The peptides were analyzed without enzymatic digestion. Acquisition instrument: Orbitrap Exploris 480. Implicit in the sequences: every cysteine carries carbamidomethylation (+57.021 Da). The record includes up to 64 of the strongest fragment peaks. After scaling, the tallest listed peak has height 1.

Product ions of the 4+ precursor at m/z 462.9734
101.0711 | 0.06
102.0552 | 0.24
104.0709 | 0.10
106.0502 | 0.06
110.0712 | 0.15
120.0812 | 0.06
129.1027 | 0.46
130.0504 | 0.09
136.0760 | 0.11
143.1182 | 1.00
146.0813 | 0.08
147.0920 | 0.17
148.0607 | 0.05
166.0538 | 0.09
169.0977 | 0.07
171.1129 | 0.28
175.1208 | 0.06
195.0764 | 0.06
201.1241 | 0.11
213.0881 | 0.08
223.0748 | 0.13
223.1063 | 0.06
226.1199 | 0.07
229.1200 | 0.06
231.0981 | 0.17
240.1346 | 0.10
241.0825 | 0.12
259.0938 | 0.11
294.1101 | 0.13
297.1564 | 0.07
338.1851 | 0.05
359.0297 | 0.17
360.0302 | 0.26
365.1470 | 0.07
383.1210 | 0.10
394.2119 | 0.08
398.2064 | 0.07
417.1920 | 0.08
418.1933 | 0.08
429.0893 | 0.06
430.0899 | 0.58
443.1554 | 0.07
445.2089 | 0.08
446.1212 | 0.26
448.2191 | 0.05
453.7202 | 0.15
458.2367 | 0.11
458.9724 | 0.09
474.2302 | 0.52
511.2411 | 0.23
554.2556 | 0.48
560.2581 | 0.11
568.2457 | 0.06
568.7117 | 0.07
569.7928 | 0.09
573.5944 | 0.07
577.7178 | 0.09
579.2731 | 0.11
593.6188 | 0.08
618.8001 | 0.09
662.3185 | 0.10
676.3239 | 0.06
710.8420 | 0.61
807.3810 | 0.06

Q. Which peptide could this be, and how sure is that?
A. {"AVEEPSSKDVMEKRED": "near certain"}

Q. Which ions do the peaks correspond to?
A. Imm-E (102.06); a2 (143.12); b2 (171.11); internal-SSKD (418.19); y7-NH3^2+ (445.21); y7^2+ (453.72); y12^3+ (474.23); y8^2+ (511.24); y14^3+ (560.26); y10^2+ (618.80); y11^2+ (662.32); y5 (676.32); y12^2+ (710.84); y6 (807.38)

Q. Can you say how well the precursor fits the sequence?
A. theoretical_mz=462.9716; error=+4.0 ppm.

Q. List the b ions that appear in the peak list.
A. b2.